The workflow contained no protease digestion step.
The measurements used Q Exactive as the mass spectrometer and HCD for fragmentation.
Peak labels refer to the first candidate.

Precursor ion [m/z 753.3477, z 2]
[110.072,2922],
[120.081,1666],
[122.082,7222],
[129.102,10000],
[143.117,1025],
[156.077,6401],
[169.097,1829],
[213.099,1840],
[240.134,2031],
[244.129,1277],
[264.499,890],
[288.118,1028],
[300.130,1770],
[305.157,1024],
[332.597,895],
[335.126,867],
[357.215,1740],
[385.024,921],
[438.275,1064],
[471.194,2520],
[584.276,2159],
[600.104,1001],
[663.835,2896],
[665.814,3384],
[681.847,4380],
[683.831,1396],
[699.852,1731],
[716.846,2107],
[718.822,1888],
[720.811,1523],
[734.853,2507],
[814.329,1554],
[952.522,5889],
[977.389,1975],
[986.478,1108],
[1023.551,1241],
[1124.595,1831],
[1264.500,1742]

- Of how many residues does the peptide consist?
  A total of 14 residues.

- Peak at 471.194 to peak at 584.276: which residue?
  Observed 113.082, residue mass 113.084, matched to leucine or isoleucine (L/I).

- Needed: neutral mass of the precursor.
  1504.681 Da, which is the difference m/z − 1.00728 multiplied by 2.

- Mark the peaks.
  - imm. H, 110.072
- y1, 156.077
- y2, 213.099
- internal-DTA, 288.118
- y3, 300.130
- b3, 357.215
- y5, 471.194
- y6, 584.276
- y8, 814.329
- y9, 977.389
- y12, 1264.500

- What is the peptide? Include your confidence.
    KLDTAYDDLGNSGH | 99%

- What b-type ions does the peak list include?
  b3.